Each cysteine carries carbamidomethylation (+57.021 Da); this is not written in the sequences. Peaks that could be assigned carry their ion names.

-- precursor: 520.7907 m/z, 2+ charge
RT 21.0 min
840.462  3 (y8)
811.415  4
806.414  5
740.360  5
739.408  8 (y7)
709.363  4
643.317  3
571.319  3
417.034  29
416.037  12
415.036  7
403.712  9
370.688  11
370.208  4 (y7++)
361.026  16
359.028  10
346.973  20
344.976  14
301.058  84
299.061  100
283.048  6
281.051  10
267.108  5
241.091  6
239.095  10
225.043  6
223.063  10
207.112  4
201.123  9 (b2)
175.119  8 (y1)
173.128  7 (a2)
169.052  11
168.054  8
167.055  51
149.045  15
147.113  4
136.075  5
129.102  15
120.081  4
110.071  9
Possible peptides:
1. TVTPATTPPR (90%)
Chemical formula: C45H77N13O15; Calculated monoisotopic mass: 1039.5662 Da; Share of listed intensity explained: 7%; Backbone bonds with an ion: 3 of 9; Source protein: Nucleotide-binding, alpha-beta plait (A0A0F7SGV2); Protein positions: 242-251; Protein's organism: Phaffia rhodozyma; Precursor neutral mass: 1039.567 Da; Residues the ladder does not order: T1-V2, P4-P9

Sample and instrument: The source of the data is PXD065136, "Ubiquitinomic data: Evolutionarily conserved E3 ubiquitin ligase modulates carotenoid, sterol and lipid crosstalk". Sample organism: Phaffia rhodozyma. The study asks how the E3 ubiquitin ligase PTR1 regulates carotenoid, sterol and lipid metabolism in the astaxanthin-producing yeast Xanthophyllomyces dendrorhous. Ubiquitinated peptides from wild-type strain CBS 6938 cells were compared with those from a PTR1-disrupted mutant. The sample: strain: CBS 6938; material: cells; time: 12 h culture; extract: K-ε-GG ubiquitin remnant peptide enrichment. Protease used: trypsin. Mass spectrometer: Q Exactive HF-X. Fragmentation method: HCD.